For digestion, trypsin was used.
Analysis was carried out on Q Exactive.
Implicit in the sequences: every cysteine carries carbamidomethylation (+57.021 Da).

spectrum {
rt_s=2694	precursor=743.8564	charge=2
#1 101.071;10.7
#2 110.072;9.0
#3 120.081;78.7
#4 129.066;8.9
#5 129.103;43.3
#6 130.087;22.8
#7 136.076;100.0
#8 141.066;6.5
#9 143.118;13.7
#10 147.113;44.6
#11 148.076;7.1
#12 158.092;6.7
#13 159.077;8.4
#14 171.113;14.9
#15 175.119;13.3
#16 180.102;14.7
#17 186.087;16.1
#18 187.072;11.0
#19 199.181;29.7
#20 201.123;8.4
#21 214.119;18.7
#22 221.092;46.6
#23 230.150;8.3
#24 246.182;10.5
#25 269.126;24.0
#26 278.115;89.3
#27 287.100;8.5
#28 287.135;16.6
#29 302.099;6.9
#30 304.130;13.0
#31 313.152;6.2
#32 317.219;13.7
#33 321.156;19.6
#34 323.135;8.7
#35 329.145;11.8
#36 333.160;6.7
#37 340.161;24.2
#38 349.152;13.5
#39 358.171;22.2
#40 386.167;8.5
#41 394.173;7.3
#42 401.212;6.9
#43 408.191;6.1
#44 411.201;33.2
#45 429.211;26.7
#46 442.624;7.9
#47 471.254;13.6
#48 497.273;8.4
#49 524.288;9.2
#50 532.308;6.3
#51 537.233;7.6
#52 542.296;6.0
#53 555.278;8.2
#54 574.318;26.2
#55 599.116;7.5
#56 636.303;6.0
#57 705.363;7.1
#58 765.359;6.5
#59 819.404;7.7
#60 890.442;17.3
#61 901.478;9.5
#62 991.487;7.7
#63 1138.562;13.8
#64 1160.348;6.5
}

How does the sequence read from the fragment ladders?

Neutral mass 1485.698 Da (precursor m/z 743.8564, 2+).

y ions read from the C-terminal end; the starting point is water plus a proton (19.018):
y1 147.113: +128.095 = K
y2 246.182: +99.069 = V
y3 317.219: +71.037 = A
y 574.318: +257.099 = a gap, perhaps A + W, or C(+57.02) + P, or E + Q
y 705.363: +131.045 = M
y 819.404: +114.041 = N
y 890.442: +71.038 = A
y 991.487: +101.045 = T
y 1138.562: +147.075 = F
Gap between the last y ion and the whole peptide (MH+): 348.14 = a gap, left open

From the N-terminus, the b series, with one proton (1.007) as its origin:
b2 221.092: +220.085 = a gap, perhaps G + Y
b3 278.115: +57.023 = G
b4 349.152: +71.037 = A

Putting the steps together: <220.085>GAFTANM<257.099>AVK. This is not a full sequence.

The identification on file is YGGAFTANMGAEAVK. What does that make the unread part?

Gap 220.085 -> YG (220.085)
Gap 257.099 -> GAE (257.101)
Whole peptide: calculated 1485.692 Da, measured 1485.698.

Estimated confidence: 99%
Identified fragments: [(101.071, "internal-GA-CO"), (120.081, "Imm-F"), (129.066, "internal-GA"), (129.103, "y1-H2O"), (130.087, "y1-NH3"), (136.076, "Imm-Y"), (143.118, "internal-AV-CO"), (147.113, "y1"), (158.092, "internal-AN-CO"), (171.113, "internal-AV"), (186.087, "internal-AN"), (221.092, "b2"), (246.182, "y2"), (269.126, "internal-TAN-H2O"), (278.115, "b3"), (287.135, "internal-TAN"), (317.219, "y3"), (321.156, "a4"), (329.145, "internal-GAEA"), (349.152, "b4"), (574.318, "y6"), (705.363, "y7"), (819.404, "y8"), (890.442, "y9"), (991.487, "y10"), (1138.562, "y11")]